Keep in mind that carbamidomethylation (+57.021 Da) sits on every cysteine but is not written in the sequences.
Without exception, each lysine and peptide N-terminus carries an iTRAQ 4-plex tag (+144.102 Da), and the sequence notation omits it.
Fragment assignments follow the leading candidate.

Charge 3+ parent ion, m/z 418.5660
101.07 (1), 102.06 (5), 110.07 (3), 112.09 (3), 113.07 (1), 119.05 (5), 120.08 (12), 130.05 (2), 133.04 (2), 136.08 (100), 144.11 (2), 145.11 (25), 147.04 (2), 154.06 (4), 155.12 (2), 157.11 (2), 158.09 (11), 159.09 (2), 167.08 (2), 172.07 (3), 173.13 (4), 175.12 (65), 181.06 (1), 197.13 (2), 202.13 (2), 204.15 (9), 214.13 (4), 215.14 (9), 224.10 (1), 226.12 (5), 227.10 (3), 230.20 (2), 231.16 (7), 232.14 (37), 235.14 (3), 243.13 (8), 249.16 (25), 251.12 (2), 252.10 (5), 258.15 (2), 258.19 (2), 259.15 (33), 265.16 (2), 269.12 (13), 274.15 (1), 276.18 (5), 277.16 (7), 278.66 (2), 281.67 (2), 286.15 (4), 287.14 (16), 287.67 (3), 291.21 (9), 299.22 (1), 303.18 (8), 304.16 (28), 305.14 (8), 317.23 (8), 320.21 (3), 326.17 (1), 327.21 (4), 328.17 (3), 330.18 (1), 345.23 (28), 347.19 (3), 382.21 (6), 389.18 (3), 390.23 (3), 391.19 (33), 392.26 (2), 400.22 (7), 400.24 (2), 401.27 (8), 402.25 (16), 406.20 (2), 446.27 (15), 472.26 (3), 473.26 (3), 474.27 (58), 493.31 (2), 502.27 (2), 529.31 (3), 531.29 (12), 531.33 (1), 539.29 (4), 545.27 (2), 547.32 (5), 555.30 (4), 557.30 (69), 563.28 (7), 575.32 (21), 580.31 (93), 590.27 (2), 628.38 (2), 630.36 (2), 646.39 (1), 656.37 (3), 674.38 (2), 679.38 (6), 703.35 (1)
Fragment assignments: 102.06 = immonium E, 112.09 = immonium R-NH3, 136.08 = immonium Y, 145.11 = intact tag, 157.11 = y1-H2O, 158.09 = y1-NH3, 175.12 = y1, 204.15 = a1, 215.14 = internal LE-CO, 232.14 = b1, 243.13 = internal LE, 249.16 = internal YL-CO, 277.16 = internal YL, 286.15 = y2-H2O, 287.14 = y2-NH3, 304.16 = y2, 317.23 = a2, 327.21 = b2-H2O, 345.23 = b2, 400.22 = y3-NH3, 406.20 = internal YLE, 446.27 = a3, 474.27 = b3, 547.32 = a4, 557.30 = b4-H2O, 563.28 = y4-NH3, 575.32 = b4, 580.31 = y4, 646.39 = a5, 656.37 = b5-H2O, 674.38 = b5, 679.38 = y5
Best match: SLETVYLER
ID confidence: firm
Could also be: none in contention
Mods: only the fixed ones
Formula: C53[13C]3H92N13[15N]O18
Error: -1.9 ppm
Bond coverage: 7 of 8
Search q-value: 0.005
Protein match: Protein phosphatase 1 regulatory subunit 7 (Ppp1r7, Q3UM45)
Residues: 323-331

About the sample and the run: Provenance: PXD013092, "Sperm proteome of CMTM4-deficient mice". The material is from Mus musculus. Sample details: material: sperm; itraq mix: Cmtm4 knockout and wild type. Protease used: trypsin. The experiment used Q Exactive as its mass spectrometer.